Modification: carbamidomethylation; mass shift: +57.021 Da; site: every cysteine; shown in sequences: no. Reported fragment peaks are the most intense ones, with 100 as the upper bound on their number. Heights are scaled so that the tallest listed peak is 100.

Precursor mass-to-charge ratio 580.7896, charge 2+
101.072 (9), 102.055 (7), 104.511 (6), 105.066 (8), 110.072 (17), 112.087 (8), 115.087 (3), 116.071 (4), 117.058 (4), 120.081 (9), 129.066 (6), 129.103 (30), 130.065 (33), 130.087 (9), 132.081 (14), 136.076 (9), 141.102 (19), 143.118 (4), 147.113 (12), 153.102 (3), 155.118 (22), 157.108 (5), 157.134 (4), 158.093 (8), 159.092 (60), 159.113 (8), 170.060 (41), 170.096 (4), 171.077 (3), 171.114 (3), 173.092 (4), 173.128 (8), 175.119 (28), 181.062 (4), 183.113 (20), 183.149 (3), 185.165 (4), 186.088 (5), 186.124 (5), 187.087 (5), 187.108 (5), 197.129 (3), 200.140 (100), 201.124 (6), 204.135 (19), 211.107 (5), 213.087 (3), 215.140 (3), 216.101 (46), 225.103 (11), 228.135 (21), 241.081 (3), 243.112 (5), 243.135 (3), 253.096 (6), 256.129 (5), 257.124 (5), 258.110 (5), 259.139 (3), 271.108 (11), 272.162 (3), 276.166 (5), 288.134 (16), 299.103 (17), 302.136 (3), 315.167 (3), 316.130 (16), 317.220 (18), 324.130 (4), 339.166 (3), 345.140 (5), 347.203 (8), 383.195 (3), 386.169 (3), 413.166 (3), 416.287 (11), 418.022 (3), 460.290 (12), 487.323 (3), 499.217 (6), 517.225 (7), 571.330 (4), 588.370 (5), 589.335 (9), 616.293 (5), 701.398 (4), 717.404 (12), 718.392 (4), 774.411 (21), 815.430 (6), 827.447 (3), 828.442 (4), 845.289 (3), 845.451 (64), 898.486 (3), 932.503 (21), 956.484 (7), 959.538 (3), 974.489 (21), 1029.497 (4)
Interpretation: WEAGQELATR, confident, 99%
Modifications: none | Share of listed intensity explained: 30% | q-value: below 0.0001 | From protein: Aminopeptidase N (pepN, A0ABR4REB6) | Residues: 593-602 | Species: Bordetella bronchiseptica | Measured neutral mass: 1159.565 Da
Fragment matches:
101.072 Imm-Q
102.055 Imm-E
112.087 Imm-R-17
157.108 y1-18
158.093 y1-17
159.092 Imm-W
175.119 y1
257.124 internal AGQ
258.110 internal EAG
259.139 y2-17
276.166 y2
288.134 a2
316.130 b2
347.203 y3
386.169 internal EAGQ
460.290 y4
589.335 y5
774.411 y7
827.447 y8-18
845.451 y8
956.484 y9-18
974.489 y9
Likely interfering peptide: NISQETAVLGK [z=2] - y1 147.113, y2 204.135, b2 228.135, b3 315.167, y3 317.220, y4 416.287, y5 487.323, y6 588.370, y9 932.503

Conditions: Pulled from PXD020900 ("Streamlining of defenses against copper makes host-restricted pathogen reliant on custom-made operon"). Source species: Bordetella bronchiseptica. Sample details: material: cells; medium: Stainer-Scholte medium. The enzyme used for digestion was trypsin. What were the spectra measured on? Q Exactive.